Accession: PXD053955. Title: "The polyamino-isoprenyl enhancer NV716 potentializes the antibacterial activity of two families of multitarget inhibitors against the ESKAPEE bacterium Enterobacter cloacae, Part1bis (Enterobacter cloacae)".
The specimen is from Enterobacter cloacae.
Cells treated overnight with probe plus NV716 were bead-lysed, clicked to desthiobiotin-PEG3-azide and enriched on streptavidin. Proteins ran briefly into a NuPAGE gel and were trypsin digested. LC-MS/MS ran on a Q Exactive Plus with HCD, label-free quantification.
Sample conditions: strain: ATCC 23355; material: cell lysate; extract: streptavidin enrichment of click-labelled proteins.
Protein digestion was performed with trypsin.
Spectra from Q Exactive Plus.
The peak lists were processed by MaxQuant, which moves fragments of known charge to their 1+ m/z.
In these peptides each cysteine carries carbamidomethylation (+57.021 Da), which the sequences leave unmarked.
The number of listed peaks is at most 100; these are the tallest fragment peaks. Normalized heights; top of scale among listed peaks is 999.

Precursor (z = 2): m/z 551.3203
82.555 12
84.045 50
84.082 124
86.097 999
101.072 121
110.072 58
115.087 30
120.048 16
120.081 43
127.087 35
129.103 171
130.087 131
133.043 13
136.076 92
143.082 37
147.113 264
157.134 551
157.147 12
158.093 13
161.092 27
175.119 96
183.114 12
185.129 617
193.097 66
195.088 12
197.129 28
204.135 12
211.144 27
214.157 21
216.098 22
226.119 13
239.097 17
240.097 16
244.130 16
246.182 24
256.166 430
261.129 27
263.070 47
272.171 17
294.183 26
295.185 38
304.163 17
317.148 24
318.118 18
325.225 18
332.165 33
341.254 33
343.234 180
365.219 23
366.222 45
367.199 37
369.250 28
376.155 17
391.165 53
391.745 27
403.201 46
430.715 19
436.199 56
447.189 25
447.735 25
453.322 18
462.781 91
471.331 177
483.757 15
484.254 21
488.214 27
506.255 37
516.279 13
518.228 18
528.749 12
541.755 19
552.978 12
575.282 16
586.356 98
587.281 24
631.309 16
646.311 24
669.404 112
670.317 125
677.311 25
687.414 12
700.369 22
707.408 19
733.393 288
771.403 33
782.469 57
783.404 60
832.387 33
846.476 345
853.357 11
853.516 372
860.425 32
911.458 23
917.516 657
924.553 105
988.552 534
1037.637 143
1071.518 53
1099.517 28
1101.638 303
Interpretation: IAALM(ox)DKPVK
P(correct): 99%
Cleavages seen: 9 of 9
Annotation:
y1: 147.113
y2: 246.182
y3: 343.234
y4: 471.331
y5: 586.356
y6: 733.393
y6²⁺: 367.199
y7: 846.476
y8: 917.516
y9: 988.552
b2: 185.129
b3: 256.166
b4: 369.250
b6: 631.309
y1-H2O: 129.103
y1-NH3: 130.087
y3-H2O: 325.225
y4-H2O: 453.322
y8-CH4SO: 853.516
y9-CH4SO: 924.553
a2: 157.134
a4: 341.254
parent: 1101.638
internal AA-CO: 115.087
internal AA: 143.082
internal PV: 197.129
internal DK: 244.130
internal LM(ox): 261.129
internal M(ox)D: 263.070
internal ALM(ox): 332.165
internal LM(ox)D: 376.155
internal M(ox)DK: 391.165
internal AALM(ox): 403.201
internal ALM(ox)D: 447.189
Imm-K-NH3: 84.082
Imm-L/I: 86.097